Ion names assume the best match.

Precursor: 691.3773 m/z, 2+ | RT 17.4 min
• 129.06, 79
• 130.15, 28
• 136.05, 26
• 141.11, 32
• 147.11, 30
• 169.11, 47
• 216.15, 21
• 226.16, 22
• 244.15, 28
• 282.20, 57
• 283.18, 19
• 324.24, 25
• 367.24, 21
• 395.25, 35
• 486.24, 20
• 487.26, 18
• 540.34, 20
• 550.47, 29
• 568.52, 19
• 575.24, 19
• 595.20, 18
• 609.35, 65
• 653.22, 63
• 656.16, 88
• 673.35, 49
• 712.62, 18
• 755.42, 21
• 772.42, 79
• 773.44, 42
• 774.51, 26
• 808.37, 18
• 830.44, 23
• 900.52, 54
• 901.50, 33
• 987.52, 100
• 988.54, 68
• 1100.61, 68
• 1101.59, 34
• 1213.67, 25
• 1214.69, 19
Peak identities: 609.35 = y5 | 772.42 = y6 | 900.52 = y7 | 987.52 = y8 | 1100.61 = y9 | 1213.67 = y10 | 656.16 = y11++ | 169.11 = b2 | 282.20 = b3 | 395.25 = b4 | 244.15 = y2-H2O | 141.11 = a2 | 367.24 = a4 | 755.42 = b7-H2O or y6-NH3 | 136.05 = imm. Y | 901.50 = y7 isotope | 988.54 = y8 isotope | 1101.59 = y9 isotope | 1214.69 = y10 isotope
Assignment: APILSKYPYSSR (99%)
Mods: none
Formula: C64H100N16O18
Calculated monoisotopic mass: 1380.7402 Da
Precursor mass error: -0.1 ppm
Measured neutral mass: 1380.740 Da
Order not fixed by the main ion series: P8-R12

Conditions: Sample source (organism): Mus musculus. Digestion of the proteins employed trypsin. The mass spectrometer used was Orbitrap Fusion, with HCD as the fragmentation method. Fragment m/z values are accurate only to about 0.5.